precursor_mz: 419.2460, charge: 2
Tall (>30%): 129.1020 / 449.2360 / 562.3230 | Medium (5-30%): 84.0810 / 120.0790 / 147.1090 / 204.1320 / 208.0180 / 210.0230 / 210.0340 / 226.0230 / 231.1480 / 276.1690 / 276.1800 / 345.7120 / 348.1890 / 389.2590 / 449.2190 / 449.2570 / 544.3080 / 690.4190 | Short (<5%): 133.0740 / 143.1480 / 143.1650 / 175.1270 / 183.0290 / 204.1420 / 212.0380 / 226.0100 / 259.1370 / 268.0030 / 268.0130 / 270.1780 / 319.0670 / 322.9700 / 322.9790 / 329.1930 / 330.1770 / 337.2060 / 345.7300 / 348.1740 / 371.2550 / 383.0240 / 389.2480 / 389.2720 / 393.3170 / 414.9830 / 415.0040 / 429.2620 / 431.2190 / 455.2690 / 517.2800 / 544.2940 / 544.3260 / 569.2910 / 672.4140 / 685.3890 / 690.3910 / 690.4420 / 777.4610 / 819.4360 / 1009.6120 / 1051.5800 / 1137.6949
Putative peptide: FKITGSGK (0.99)
Modified residues: none; Explained intensity: 61%; Protein: Large ribosomal subunit protein bL35 (rpmI, A0A2U8NVB1); Neutral mass: 836.477 Da
Peaks accounted for:
| m/z | ion |
|---|---|
| 84.0810 | K-NH3 immonium |
| 120.0790 | F immonium |
| 129.1020 | y1-H2O+ |
| 204.1320 | y2+ |
| 276.1690 | b2+ |
| 330.1770 | y4-H2O+ |
| 345.7120 | y7++ |
| 348.1890 | y4+ |
| 389.2590 | b3+ |
| 431.2190 | y5-H2O+ |
| 449.2360 | y5+ |
| 544.3080 | y6-H2O+ |
| 562.3230 | y6+ |
| 672.4140 | y7-H2O+ |
| 690.4190 | y7+ |

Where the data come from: Sample source (organism): Streptomyces globisporus. Mycelium sonicated in ammonium bicarbonate, TCA/acetone precipitation, reduction, alkylation, trypsin/Lys-C digestion; microflow C18 LC (90 min gradient) on TripleTOF 5600, positive ESI, data-dependent acquisition. Sample conditions: strain: M1 (rhizosphere isolate); material: mycelium (intracellular proteins); time: 3 days; extract: tryptic/Lys-C peptides of TCA-precipitated protein. Peptides were generated by digestion with trypsin. The instrument in this experiment was TripleTOF 5600.